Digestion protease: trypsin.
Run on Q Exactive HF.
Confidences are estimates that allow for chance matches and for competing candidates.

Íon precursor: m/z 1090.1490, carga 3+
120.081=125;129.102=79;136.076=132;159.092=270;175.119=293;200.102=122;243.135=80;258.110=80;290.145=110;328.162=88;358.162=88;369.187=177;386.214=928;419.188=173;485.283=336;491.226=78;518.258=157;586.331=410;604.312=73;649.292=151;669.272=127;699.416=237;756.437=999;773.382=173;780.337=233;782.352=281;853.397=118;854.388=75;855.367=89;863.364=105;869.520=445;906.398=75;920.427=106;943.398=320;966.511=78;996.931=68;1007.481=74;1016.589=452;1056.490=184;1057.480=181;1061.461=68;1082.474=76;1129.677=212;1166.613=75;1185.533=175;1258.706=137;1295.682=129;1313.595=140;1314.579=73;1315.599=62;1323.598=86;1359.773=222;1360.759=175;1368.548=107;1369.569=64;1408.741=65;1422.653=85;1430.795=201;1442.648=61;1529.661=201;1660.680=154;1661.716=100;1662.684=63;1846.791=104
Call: AQQYLFDAGEAEVWMSEQELYMMVEDR, 0.99
Monoisotopic mass: 3267.4199 Da
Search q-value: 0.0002
Neutral mass: 3267.425 Da
Order taken from the database: A1-Q2, F6-E12
Fragment matches: 120.08 imm. F, 136.08 imm. Y, 159.09 imm. W, 175.12 y1, 200.10 b2, 258.11 int AGE, 290.15 y2, 328.16 b3, 419.19 y3, 491.23 b4, 518.26 y4, 604.31 b5, 649.29 y5, 780.34 y6, 920.43 b8-NH3, 943.40 y7, 1056.49 y8, 1185.53 y9, 1313.60 y10, 1323.60 b12, 1422.65 b13, 1442.65 y11, 1529.66 y12, 1660.68 y13, 1846.79 y14